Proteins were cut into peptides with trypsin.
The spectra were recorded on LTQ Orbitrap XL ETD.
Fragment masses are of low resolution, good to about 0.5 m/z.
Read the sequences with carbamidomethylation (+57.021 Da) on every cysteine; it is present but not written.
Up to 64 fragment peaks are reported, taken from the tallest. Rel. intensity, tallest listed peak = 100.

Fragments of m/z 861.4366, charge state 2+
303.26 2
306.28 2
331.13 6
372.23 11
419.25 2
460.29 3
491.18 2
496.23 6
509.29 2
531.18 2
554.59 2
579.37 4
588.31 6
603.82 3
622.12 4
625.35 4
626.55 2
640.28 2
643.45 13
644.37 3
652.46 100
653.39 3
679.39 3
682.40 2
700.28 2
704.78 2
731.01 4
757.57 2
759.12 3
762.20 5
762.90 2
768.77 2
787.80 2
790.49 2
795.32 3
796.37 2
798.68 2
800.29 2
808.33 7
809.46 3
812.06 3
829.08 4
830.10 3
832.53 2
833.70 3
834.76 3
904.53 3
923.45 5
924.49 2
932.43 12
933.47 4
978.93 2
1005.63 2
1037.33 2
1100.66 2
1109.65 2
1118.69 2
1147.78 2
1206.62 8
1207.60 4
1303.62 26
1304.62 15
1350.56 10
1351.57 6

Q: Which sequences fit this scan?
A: [-17.0265]-QPPLPPWDEGLHPQK (99%)

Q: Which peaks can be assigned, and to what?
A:
- b3, 306.28
- y3, 372.23
- b4, 419.25
- y4-H2O, 491.18
- y4, 509.29
- y10^2, 603.82
- y11-H2O^2, 643.45
- y11^2, 652.46
- y6, 679.39
- y7, 808.33
- y7 iso1, 809.46
- y8, 923.45
- y8 iso1, 924.49
- b10, 1100.66
- y9, 1109.65
- y10, 1206.62
- y10 iso1, 1207.60
- y11, 1303.62
- y11 iso1, 1304.62
- b12, 1350.56
- b12 iso1, 1351.57

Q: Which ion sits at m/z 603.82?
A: Peak m/z 603.82 -> y10^2: the last 10 residues (PWDEGLHPQK), charge 2+.